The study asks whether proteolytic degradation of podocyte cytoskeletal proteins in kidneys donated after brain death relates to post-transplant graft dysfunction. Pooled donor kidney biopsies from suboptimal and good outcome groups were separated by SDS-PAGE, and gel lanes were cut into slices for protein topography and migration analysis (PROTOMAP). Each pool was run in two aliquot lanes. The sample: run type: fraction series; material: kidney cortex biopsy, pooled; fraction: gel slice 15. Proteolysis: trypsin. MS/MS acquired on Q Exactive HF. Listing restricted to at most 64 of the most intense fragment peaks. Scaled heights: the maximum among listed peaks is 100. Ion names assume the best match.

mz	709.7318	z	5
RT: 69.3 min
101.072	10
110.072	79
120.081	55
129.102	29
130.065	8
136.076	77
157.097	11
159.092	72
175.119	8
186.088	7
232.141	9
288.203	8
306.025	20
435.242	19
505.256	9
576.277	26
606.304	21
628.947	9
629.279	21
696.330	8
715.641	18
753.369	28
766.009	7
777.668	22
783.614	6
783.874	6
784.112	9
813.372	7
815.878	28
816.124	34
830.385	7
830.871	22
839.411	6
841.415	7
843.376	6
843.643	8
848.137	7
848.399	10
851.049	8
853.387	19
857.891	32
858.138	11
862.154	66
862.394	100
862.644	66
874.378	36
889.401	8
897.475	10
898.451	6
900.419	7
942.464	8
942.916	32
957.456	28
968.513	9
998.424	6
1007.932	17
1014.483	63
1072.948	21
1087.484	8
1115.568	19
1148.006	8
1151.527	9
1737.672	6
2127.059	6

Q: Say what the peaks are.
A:
imm(Q): 101.072
imm(H): 110.072
imm(F): 120.081
a2: 129.102
b2: 157.097
imm(W): 159.092
y1: 175.119
int. GQ: 186.088
y2: 232.141
y4: 505.256
y10^2: 576.277
y5: 606.304
y16^3: 628.947
y18^3: 715.641
y6: 753.369
y19^3: 777.668
y14^2: 830.871
y15^2: 874.378
b8: 897.475
y16^2: 942.916
y8: 957.456
y17-18^2: 998.424
y9: 1014.483
y18^2: 1072.948
y27^3: 1087.484
y10: 1151.527

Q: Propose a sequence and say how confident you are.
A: VGQELDRVVAFWMEHSHDQEHGGFFTC[+57.0215]LGR 99%

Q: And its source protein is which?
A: N-acylglucosamine 2-epimerase (RENBP, P51606), residues 25 to 54.

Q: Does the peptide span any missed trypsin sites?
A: 1 missed: after R7.